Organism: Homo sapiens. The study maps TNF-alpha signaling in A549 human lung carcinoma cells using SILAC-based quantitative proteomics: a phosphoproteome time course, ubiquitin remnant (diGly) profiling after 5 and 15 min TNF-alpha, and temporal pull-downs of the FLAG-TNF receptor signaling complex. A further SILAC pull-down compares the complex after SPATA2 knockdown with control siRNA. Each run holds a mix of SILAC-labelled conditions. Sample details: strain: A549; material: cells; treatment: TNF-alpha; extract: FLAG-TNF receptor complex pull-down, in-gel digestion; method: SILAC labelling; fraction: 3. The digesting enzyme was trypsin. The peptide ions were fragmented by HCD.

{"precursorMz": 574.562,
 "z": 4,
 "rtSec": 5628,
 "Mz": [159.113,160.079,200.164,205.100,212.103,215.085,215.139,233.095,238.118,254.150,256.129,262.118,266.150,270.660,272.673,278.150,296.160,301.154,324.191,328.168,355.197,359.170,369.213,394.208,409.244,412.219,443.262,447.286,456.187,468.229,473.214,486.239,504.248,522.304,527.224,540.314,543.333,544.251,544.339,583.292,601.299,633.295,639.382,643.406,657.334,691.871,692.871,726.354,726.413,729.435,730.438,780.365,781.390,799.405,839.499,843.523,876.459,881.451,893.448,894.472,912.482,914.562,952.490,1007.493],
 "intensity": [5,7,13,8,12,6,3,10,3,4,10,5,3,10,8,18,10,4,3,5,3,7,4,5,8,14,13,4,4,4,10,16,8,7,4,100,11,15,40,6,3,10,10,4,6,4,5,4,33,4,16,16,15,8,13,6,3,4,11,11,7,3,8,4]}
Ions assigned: 205.100 [a2], 212.103 [int. PN], 215.085 [b2-H2O], 215.139 [int. TL], 233.095 [b2], 238.118 [int. GTP-H2O], 256.129 [int. GTP], 262.118 [int. NF], 266.150 [int. PPA], 270.660 [y6^2], 278.150 [int. TPP-H2O], 296.160 [int. TPP], 328.168 [b3-H2O], 355.197 [y8-NH3^2], 359.170 [int. PNF], 369.213 [int. LGTP], 394.208 [int. PPAGA], 409.244 [int. PPTL], 443.262 [y5], 473.214 [int. PNFN], 486.239 [b5-H2O], 504.248 [b5], 540.314 [y6], 544.251 [int. PNFNA], 583.292 [b6-H2O], 601.299 [b6], 639.382 [y7], 657.334 [int. PNFNAL], 691.871 [y14^2], 726.413 [y8], 781.390 [b8-H2O], 799.405 [b8], 839.499 [y9], 894.472 [b9-H2O], 912.482 [b9]
Best hit: MTLGTPPTLPNFNALSVPPAGAK isolated at M+1 90%
Calculated monoisotopic mass: 2293.2140 Da | Species: Homo sapiens | Order not fixed by the main ion series: M1-T2, L3-T5, P7-T8, P10-A14, P19-K23